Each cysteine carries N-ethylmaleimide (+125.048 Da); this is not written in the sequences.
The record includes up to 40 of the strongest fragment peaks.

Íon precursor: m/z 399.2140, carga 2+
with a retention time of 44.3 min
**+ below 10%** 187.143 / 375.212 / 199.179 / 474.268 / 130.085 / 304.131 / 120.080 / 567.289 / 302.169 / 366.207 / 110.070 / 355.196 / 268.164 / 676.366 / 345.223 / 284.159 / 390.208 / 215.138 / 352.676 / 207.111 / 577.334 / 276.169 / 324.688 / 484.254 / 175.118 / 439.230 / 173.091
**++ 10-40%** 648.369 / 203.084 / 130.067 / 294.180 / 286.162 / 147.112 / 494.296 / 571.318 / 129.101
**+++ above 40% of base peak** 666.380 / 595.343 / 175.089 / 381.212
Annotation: 147.112 y1 +K; 294.180 y2 +F; 381.212 y3 +S; 494.296 y4 +I; 595.343 y5 +T; 666.380 y6 +A; 203.084 b2 +MA; 304.131 b3 +T; 129.101 y1-H2O; 130.085 y1-NH3; 276.169 y2-H2O; 577.334 y5-H2O; 648.369 y6-H2O; 324.688 y6-H2O++; 175.089 a2; 390.208 precursor-H2O++; 173.091 internal AT; 187.143 internal TI-CO; 215.138 internal TI; 284.159 internal TIS-H2O; 302.169 internal TIS; 120.080 Imm-F
Candidate: MATISFK
Posterior probability: 0.99
PTMs: none | Error: -2.3 ppm | Explained intensity: 78% | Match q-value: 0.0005 | Precursor neutral mass: 796.413 Da | Stretches of unproven order: none

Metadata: The study's record names Yarrowia lipolytica and Rhodotorula toruloides. The enzyme used for digestion was trypsin. The fragments were produced by HCD.